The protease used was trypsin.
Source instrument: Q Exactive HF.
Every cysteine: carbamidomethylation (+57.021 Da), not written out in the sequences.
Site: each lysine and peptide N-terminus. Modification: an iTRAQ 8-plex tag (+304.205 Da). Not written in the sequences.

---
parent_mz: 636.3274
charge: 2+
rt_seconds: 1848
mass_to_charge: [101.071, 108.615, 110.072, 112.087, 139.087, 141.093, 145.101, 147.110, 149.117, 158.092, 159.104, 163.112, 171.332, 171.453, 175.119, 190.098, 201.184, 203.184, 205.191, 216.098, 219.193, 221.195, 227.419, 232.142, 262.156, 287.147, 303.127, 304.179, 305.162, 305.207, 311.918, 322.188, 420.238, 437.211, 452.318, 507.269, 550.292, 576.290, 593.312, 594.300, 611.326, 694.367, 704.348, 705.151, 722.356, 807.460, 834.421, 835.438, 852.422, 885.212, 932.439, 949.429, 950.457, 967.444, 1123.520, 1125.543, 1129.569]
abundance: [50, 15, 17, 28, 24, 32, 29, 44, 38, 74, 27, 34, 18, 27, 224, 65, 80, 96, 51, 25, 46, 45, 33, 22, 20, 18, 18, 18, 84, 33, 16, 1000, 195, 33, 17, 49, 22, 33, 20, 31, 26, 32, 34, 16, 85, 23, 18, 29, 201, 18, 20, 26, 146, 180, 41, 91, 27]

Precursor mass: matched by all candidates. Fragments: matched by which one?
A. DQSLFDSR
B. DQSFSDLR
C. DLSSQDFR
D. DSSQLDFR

Answer D: DSSQLDFR. Series b and y, matched ions: 4 for A, 3 for B, 7 for C and 11 for D.

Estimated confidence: secure
Fragment annotation:
m/z 175.119: y1
m/z 322.188: y2
m/z 437.211: y3
m/z 550.292: y4
m/z 852.422: y7
m/z 420.238: b1
m/z 507.269: b2
m/z 594.300: b3
m/z 722.356: b4
m/z 835.438: b5
m/z 950.457: b6
m/z 158.092: y1-NH3
m/z 305.162: y2-NH3
m/z 576.290: b3-H2O
m/z 704.348: b4-H2O
m/z 694.367: a4
m/z 216.098: int SQ
m/z 303.127: int SSQ
m/z 101.071: Q immonium
m/z 112.087: R-NH3 immonium